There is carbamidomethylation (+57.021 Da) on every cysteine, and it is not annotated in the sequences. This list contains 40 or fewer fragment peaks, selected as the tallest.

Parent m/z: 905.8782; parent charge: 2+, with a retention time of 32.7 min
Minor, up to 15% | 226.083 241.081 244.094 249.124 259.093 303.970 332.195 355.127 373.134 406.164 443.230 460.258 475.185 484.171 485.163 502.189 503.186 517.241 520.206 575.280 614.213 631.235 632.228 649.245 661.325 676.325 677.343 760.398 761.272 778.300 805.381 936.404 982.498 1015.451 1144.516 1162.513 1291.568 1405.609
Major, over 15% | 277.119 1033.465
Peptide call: FEENEEPMETDQNAK (confidence 99%)
Elemental formula: C74H111N19O32S
Protein match: Heat shock 70 kDa protein 4 (HSPA4, E1BBY7)
Precursor neutral mass: 1809.742 Da
Residues whose order the peaks leave open: F1-E2, N13-K15
Identified fragments:
  226.083 int EN-H2O
  244.094 int EN
  249.124 a2
  259.093 int EE
  277.119 b2
  332.195 y3
  406.164 b3
  443.230 y4-NH3
  460.258 y4
  502.189 b4-H2O
  503.186 b4-NH3
  517.241 y9++
  520.206 b4
  575.280 y5
  631.235 b5-H2O
  632.228 b5-NH3
  649.245 b5
  676.325 y6
  761.272 b6-NH3
  778.300 b6
  805.381 y7
  936.404 y8
  1015.451 y9-H2O
  1033.465 y9
  1144.516 y10-H2O
  1162.513 y10
  1291.568 y11
  1405.609 y12

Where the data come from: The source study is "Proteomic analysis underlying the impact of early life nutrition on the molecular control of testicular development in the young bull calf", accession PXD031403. The sample material stems from Bos taurus. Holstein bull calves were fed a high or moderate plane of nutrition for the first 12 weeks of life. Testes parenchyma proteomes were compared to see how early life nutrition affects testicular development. The sample: material: testes parenchyma. The digestion used trypsin. The spectra come from Q Exactive, and fragmentation was by HCD.